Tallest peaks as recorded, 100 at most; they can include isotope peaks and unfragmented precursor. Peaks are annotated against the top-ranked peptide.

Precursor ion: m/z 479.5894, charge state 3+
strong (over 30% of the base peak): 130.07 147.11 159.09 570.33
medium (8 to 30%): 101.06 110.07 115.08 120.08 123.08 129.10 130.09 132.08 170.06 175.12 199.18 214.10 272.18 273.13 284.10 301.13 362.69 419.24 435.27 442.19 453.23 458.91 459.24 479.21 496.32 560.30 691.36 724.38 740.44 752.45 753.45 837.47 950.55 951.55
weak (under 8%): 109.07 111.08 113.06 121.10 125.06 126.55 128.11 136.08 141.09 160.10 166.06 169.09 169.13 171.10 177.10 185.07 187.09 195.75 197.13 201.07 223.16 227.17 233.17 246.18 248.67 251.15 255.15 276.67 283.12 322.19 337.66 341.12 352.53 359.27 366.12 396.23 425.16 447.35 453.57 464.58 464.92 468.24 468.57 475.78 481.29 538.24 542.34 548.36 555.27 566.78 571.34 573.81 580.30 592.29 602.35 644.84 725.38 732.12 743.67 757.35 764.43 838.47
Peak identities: 147.11 [y1], 246.18 [y2], 359.27 [y3], 496.32 [y4], 248.67 [y4²⁺], 724.38 [y5], 362.69 [y5²⁺], 837.47 [y6], 419.24 [y6²⁺], 950.55 [y7], 475.78 [y7²⁺], 301.13 [b2], 129.10 [y1-H2O], 130.09 [y1-NH3], 560.30 [y8-NH3²⁺], 283.12 [b2-H2O], 284.10 [b2-NH3], 273.13 [a2], 479.21 [internal-LC(nem)H], 592.29 [internal-LLC(nem)H], 110.07 [imm(H)], 159.09 [imm(W)], 160.10 [imm(W) iso1], 725.38 [y5 iso1], 838.47 [y6 iso1], 951.55 [y7 iso1]
First choice: WNWLLC(nem)HLVK
Probability correct: 0.99
Calculated monoisotopic mass: 1435.7435 Da | Precursor mass error: +2.0 ppm | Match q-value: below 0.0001 | Protein's organism: Drosophila melanogaster

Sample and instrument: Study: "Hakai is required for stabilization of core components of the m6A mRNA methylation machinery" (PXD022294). Material from Drosophila melanogaster was analysed. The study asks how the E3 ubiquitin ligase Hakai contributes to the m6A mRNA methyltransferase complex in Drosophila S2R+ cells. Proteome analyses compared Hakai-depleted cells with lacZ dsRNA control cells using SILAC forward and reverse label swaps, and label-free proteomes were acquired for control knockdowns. Experimental condition: strain: S2R+; material: cells; genotype: control knockdown (lacZ dsRNA). Proteins were subjected to digestion with trypsin. Instrument: Q Exactive Plus (fragmentation by HCD).